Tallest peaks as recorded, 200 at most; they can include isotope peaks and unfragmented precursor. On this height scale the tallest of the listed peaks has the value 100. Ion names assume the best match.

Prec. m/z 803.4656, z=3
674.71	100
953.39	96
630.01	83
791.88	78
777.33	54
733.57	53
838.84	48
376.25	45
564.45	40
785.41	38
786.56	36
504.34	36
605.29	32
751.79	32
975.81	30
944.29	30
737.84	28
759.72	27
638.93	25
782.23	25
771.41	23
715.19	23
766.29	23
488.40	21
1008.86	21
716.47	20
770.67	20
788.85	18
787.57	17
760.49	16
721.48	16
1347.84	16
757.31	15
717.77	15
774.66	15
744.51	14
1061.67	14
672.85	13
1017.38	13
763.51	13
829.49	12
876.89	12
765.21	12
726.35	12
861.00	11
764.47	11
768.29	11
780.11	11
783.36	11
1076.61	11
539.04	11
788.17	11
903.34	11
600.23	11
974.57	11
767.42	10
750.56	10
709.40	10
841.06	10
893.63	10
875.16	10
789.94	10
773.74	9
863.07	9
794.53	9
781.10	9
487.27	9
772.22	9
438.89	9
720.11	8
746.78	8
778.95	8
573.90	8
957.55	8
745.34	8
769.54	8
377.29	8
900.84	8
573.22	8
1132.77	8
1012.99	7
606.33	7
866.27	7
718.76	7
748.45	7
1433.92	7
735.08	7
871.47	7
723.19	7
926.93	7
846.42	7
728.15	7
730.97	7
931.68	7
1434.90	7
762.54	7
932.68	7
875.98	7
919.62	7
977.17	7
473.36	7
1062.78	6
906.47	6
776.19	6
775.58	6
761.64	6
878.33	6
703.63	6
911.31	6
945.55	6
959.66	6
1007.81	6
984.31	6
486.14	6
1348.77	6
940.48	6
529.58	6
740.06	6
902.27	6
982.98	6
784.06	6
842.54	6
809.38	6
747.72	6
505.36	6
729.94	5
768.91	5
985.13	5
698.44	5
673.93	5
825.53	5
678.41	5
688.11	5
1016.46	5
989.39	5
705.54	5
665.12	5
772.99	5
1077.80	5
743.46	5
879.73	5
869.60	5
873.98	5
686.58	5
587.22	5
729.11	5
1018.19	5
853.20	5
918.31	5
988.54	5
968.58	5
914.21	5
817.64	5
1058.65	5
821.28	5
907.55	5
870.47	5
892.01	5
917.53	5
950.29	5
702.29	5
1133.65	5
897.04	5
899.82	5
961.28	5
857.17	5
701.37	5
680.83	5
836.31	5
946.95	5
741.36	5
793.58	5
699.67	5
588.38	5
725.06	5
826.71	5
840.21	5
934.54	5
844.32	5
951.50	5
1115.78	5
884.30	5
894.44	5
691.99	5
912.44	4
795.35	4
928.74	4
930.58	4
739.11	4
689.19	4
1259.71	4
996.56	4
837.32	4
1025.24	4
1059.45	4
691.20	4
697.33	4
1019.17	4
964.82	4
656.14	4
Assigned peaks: 376.25 = y1 +K[TMT6plex]; 504.34 = y2 +Q; 605.29 = y3 +T; 733.57 = y4 +Q; 974.57 = y6 +K[Acetyl]A; 1061.67 = y7 +S; 1433.92 = y11; 487.27 = b3 +[TMT6plex]-DAA; 600.23 = b4 +I; 763.51 = b5 +Y; 975.81 = b7 +LV; 1076.61 = b8 +T; 638.93 = b10 2+ +SL; 1347.84 = b11 +A; 674.71 = b11 2+; 838.84 = b14 2+ +SK[Acetyl]A; 953.39 = b16 2+ +QT; 1017.38 = b17 2+ +Q; 716.47 = y4-NH3; 630.01 = b10-H2O 2+; 893.63 = b15-H2O 2+; 717.77 = y11 2+ or b12 2+; 957.55 = b7-H2O or y6-NH3; 377.29 = y1 iso1; 505.36 = y2 iso1; 606.33 = y3 iso1; 1062.78 = y7 iso1; 1077.80 = b8 iso1; 1348.77 = b11 iso1
Match: [TMT6plex]-DAAIYLVTSLASK[Acetyl]AQTQK[TMT6plex]
Posterior probability: 0.99
Other possibilities: none
Modifications: a TMT 6/10/11-plex tag on the N-terminus, acetylation on K13 and a TMT 6/10/11-plex tag on K18 | Monoisotopic mass: 2407.3728 Da | Bonds covered: 12 of 17 | From protein: Exportin-2 (CSE1L, P55060) | Residues: 428-445 | Neutral mass: 2407.375 Da

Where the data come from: The sample comes from Homo sapiens. Sample conditions: material: cells; health: high grade serous ovarian cancer; extract: acetyl-lysine peptide enrichment (acetylome); multiplexed conditions: cell line pairs (platinum-sensitive and resistant), carboplatin 8 h, 24 h or vehicle, plus bridge channel. Digestion of the proteins employed trypsin. Precursors were fragmented using CID; instrument: Orbitrap Fusion. Fragments were measured at unit resolution, so match them within 0.5 m/z.